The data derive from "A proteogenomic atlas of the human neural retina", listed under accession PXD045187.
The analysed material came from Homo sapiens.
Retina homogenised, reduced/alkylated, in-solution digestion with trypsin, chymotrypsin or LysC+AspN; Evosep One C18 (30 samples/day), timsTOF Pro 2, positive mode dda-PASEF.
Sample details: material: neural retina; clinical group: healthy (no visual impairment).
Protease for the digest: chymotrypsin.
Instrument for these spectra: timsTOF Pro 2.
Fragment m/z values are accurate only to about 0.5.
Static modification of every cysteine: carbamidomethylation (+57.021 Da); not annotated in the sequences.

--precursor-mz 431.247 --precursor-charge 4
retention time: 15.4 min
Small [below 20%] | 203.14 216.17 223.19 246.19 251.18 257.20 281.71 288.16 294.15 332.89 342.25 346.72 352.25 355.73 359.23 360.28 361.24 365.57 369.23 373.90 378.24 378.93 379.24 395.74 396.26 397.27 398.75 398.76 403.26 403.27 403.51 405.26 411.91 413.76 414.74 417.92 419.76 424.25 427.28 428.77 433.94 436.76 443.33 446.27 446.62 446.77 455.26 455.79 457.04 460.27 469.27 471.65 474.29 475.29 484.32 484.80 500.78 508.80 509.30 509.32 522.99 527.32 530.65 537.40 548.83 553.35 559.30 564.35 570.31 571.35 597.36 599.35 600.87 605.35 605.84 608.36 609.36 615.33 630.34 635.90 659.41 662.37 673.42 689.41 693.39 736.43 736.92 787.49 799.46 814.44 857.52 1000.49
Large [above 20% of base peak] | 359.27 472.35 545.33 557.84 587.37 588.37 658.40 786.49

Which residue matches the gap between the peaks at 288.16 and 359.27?
Spacing 71.11 -> alanine (A), residue mass 71.04.

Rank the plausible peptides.
HLAGKTEQAKADLARL
Estimated confidence: 99%

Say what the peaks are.
288.16 y2; 359.27 y3; 472.35 y4; 587.37 y5; 658.40 y6; 786.49 y7; 857.52 y8; 557.84 y10^2+; 736.43 y14^2+; 251.18 b2; 379.24 b4; 369.23 b7^2+; 342.25 y3-17; 570.31 y5-17; 223.19 a2; 294.15 a3 or y5^2+; 608.36 b6 or y11^2+; 360.28 y3 M+1; 588.37 y5 M+1; 659.41 y6 M+1

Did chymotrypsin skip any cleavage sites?
After L2 and L13; 2 in total.